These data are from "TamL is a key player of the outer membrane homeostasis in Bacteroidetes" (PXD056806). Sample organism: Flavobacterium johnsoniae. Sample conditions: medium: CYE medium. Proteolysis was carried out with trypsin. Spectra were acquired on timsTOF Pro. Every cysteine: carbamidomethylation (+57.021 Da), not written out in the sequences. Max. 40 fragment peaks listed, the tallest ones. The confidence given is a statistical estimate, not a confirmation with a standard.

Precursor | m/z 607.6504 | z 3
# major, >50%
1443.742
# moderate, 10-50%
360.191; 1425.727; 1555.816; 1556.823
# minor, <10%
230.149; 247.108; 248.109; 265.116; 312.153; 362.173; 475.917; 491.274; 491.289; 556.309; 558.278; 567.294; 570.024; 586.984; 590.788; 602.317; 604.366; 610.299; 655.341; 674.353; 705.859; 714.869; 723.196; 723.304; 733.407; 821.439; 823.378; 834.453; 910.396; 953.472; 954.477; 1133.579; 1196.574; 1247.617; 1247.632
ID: YTIPVNGGNATEIKDTK - 99%
Modified residues: none; Chemical formula: C79H129N21O28; Precursor mass error: -1.2 ppm; From protein: Peptidase S9, prolyl oligopeptidase active site domain protein (Fjoh_0636, A5FM97); Location: 64-80; Organism: Flavobacterium johnsoniae; Precursor neutral mass: 1819.929 Da; Termini: one end was not made by the enzyme; Order taken from the database: Y1-T2, P4-V5, G7-A10, I13-K17
Assignments:
* 1443.742 = y_14
* 1556.823 = y_15
* 360.191 = b_3-H2O
* 1425.727 = y_14-H2O
* 1247.617 = y_12
* 834.453 = y_7
* 604.366 = y_5
* 247.108 = b_2-H2O
* 265.116 = b_2
* 567.294 = y_11 2+
* 1133.579 = y_11
* 733.407 = y_6
* 230.149 = y_2-H2O
* 556.309 = b_5-H2O